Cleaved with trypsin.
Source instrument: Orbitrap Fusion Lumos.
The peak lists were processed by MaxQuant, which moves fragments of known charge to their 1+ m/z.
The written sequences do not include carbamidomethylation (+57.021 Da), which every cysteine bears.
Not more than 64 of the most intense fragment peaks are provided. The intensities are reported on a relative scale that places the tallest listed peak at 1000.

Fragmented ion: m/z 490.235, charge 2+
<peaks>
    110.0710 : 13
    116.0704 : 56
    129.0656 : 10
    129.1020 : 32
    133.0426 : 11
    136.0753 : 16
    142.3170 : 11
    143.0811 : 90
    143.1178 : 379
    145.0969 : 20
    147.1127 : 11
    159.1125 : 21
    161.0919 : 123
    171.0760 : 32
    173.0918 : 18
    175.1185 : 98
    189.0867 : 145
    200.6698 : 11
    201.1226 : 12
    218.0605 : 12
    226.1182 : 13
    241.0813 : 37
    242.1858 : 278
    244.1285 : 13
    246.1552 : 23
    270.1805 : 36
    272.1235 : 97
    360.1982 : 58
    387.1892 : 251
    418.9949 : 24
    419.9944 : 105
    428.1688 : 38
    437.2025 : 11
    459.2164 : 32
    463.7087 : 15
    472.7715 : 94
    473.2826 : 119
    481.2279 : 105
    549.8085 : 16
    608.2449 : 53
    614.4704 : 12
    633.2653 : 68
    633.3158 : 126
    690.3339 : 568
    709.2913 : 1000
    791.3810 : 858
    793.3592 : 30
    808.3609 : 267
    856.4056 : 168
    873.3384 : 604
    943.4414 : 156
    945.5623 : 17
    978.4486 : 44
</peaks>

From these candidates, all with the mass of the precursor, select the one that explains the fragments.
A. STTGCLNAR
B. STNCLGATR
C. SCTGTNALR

Chosen: A (STTGCLNAR). A count of matched b and y ions gives 8 for A, 4 for B and 2 for C.

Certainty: very strong
Peak labels:
y1 175.1185
y2 246.1552
y3 360.1982
y4 473.2826
y5 633.3158
y6 690.3339
y7 791.3810
b2 189.0867
y7-H2O²⁺ 387.1892
b2-H2O 171.0760
b3-H2O 272.1235
a2 161.0919
prec-H2O²⁺ 481.2279
int. GC 218.0605
C(cam) immonium 133.0426